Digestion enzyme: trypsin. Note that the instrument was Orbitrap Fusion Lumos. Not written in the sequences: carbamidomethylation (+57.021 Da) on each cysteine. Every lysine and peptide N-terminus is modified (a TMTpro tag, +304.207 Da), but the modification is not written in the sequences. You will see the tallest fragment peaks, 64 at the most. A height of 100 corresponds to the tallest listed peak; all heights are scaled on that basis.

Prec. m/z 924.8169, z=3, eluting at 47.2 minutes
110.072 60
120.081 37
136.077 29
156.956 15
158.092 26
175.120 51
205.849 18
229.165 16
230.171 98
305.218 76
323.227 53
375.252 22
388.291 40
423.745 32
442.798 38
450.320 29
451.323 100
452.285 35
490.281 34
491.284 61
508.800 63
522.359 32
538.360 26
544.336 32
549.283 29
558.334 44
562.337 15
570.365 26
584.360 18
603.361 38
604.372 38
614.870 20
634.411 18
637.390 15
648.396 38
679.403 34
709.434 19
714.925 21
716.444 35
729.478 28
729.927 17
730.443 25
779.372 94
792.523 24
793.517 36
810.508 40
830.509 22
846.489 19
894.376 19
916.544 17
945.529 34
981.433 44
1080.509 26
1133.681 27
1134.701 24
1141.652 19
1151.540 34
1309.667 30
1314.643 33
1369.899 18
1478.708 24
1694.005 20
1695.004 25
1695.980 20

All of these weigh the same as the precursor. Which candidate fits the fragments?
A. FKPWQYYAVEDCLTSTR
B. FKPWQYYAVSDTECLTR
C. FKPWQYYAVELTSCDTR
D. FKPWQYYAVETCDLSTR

B
The counts of b and y ions that match are 9 for A, 11 for B, 9 for C and 9 for D.

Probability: 99%
Marked peaks: 175.120 [y1], 549.283 [y4], 779.372 [y6], 981.433 [y8], 1080.509 [y9], 1151.540 [y10], 452.285 [b1], 442.798 [b2^2], 584.360 [b4^2], 648.396 [b5^2], 729.927 [b6^2], 158.092 [y1-17], 716.444 [int(KPW)], 120.081 [F immonium], 136.077 [Y immonium], 305.218 [tag ion]